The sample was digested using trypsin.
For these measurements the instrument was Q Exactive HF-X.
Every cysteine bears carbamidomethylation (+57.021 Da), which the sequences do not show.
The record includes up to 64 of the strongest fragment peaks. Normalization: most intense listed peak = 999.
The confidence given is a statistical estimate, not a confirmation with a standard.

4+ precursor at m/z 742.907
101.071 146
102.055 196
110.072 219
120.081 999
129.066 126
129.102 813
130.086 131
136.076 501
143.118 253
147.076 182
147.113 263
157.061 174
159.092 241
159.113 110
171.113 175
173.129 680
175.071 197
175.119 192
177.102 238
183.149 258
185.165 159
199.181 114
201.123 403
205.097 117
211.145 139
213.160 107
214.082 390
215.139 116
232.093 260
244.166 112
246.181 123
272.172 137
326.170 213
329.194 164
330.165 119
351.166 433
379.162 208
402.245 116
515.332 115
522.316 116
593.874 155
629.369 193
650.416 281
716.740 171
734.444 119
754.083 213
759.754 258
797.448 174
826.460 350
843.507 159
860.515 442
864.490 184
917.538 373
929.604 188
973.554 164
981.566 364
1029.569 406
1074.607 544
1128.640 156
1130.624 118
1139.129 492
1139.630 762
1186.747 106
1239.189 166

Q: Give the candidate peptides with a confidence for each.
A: SSGFLSIEWQNPRPLKVGETLNLNLR 99%

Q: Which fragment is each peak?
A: 101.071 Imm-Q; 102.055 Imm-E; 120.081 Imm-F; 147.076 a2; 157.061 b2-18; 159.092 Imm-W; 173.129 int. LS-28; 175.071 b2; 175.119 y1; 177.102 int. GF-28; 183.149 int. PL-28; 201.123 int. LS; 205.097 int. GF; 211.145 int. PL; 214.082 b3-18; 215.139 int. TL; 232.093 b3; 330.165 int. SIE; 351.166 a4; 379.162 b4; 402.245 y3; 515.332 y4; 629.369 y5; 716.740 y18^3; 759.754 y19^3; 797.448 y20^3; 826.460 y21^3; 843.507 y7; 860.515 y15^2; 917.538 y16^2; 981.566 y17^2; 1029.569 y9; 1074.607 y18^2; 1128.640 y10; 1130.624 y19-17^2; 1139.129 y19^2; 1139.630 y19^2 M+1; 1239.189 y21^2

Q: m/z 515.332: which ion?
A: At m/z 515.332: y4, corresponding to the last 4 residues (LNLR), charge 1+.

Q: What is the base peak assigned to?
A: m/z 120.081 is Imm-F: the immonium ion of phenylalanine.

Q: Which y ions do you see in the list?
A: y1, y3, y4, y5, y7, y9, y10, y15, y16, y17, y18, y19, y20 and y21.